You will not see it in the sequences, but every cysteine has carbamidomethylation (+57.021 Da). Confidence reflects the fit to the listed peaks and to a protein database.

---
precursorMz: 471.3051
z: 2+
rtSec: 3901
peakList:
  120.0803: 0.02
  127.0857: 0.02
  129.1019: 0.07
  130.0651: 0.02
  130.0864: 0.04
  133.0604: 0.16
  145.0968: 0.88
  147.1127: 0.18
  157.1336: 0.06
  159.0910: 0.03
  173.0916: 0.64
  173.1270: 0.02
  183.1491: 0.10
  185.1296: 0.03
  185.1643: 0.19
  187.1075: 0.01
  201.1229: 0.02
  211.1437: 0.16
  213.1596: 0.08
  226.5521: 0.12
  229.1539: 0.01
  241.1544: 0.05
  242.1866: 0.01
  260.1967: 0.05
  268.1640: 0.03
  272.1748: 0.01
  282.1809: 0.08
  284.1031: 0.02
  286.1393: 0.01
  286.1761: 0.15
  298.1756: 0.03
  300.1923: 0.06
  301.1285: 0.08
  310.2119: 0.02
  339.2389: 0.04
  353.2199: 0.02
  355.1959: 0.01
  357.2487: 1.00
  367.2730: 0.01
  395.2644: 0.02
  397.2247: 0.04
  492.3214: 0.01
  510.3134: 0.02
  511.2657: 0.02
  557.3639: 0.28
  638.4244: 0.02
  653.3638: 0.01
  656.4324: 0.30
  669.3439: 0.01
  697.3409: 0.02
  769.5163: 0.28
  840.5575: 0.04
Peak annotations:
- 147.1127: y1
- 260.1967: y2
- 357.2487: y3
- 557.3639: y5
- 656.4324: y6
- 769.5163: y7
- 840.5575: y8
- 173.0916: b2
- 286.1761: b3
- 129.1019: y1-H2O
- 130.0864: y1-NH3
- 242.1866: y2-H2O
- 339.2389: y3-H2O
- 638.4244: y6-H2O
- 268.1640: b3-H2O
- 145.0968: a2
- 157.1336: int. AL-CO
- 173.1270: int. SI-CO
- 183.1491: int. IP-CO
- 185.1296: int. AL
- 185.1643: int. LV-CO
- 187.1075: int. VS
- 201.1229: int. SI
- 211.1437: int. IP
- 213.1596: int. LV
- 282.1809: int. LVS-H2O
- 298.1756: int. SIP
- 300.1923: int. LVS
Possible identities:
- TALVSIPLK (99%)
Mods: none | Calculated monoisotopic mass: 940.5957 Da | Mass error: -0.1 ppm | Bond coverage: 7 of 8 | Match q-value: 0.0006 | Taxon: Fervidobacterium changbaicum | Order not fixed by the main ion series: S5-I6

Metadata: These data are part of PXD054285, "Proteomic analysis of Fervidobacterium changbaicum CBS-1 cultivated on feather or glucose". Taxonomy: Fervidobacterium changbaicum. Bead-beating protein extraction, short SDS-PAGE migration, single band excision, cysteine alkylation, trypsin digestion; Exploris 480 data-dependent acquisition, label-free spectral counting. The digest was prepared with trypsin. The peptides were measured on Orbitrap Exploris 480.